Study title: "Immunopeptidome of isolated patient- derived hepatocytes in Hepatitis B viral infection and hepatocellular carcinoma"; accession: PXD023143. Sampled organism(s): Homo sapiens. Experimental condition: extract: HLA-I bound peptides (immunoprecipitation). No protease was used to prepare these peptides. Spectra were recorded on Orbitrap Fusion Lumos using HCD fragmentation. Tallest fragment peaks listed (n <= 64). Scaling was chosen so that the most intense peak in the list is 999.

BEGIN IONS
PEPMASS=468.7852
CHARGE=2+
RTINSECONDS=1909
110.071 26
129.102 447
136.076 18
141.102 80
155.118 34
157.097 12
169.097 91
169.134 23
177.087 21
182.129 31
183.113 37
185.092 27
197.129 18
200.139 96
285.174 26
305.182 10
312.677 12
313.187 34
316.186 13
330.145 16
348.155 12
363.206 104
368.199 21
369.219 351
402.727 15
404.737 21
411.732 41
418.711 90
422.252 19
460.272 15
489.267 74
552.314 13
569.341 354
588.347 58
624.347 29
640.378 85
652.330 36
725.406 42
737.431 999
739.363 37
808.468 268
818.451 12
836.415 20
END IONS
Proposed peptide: KAPAPRPSL, probability 99%
PTMs: none
Formula: C42H73N13O11
Monoisotopic mass: 935.5553 Da
Precursor error: +0.6 ppm
Bonds covered: 5 of 8
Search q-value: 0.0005
Protein: Pre-mRNA-splicing factor ATP-dependent RNA helicase PRP16 (DHX38, Q92620)
Neutral mass: 935.556 Da
Order not fixed by the main ion series: P5-R6, P7-L9
Identified fragments:
737.431,y7+
569.341,y5+
369.219,y7++
808.468,y8+
200.139,b2+
169.097,internal AP
640.378,y6+
141.102,internal AP-CO
183.113,b2-NH3+
182.129,b2-H2O+
185.092,internal PS
285.174,y5++
404.737,y8++
422.252,internal PAPR
460.272,precursor-NH3++
316.186,y3+
552.314,y5-NH3+
157.097,internal PS-CO
Another precursor seems to contribute: VPSYPSKSA/2 at m/z 468.25, with y2+ 177.087, b2+ 197.129, y3+ 305.182, y5+ 489.267, y6+ 652.330, y7+ 739.363, y8+ 836.415